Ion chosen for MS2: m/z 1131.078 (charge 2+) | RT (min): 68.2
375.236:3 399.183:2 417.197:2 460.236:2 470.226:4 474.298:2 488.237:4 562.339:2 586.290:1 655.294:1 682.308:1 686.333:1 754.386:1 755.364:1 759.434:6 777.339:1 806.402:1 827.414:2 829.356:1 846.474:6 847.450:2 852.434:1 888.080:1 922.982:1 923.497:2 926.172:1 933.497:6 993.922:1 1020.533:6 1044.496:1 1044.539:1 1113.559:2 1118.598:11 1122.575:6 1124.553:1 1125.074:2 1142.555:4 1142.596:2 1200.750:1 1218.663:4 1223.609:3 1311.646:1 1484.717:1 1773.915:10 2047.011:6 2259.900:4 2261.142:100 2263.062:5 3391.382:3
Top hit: TISDAPTDLEVVSSSPTSVTVR
Match confidence: 99%
Molecular formula: C95H161N25O38 | Matched intensity: 77% | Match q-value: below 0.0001 | Order taken from the database: T1-I2, S3-D4, P6-T7, D8-E10, P16-S18, T20-R22
Assignments:
mz,ion
2261.142,precursor
1773.915,y17
1122.575,precursor-NH3^2+
2047.011,y20
1020.533,y10
933.497,y9
759.434,y7
846.474,y8
1142.555,b11
1218.663,y12
470.226,b5-H2O
488.237,b5
375.236,y3
1223.609,b12-H2O
460.236,a5
417.197,b4
399.183,b4-H2O
474.298,y4
922.982,y18^2+
686.333,b7
1484.717,b15-H2O
1124.553,b11-H2O

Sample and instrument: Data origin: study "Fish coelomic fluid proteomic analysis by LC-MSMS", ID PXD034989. Protease: trypsin. Instrument used: timsTOF Pro.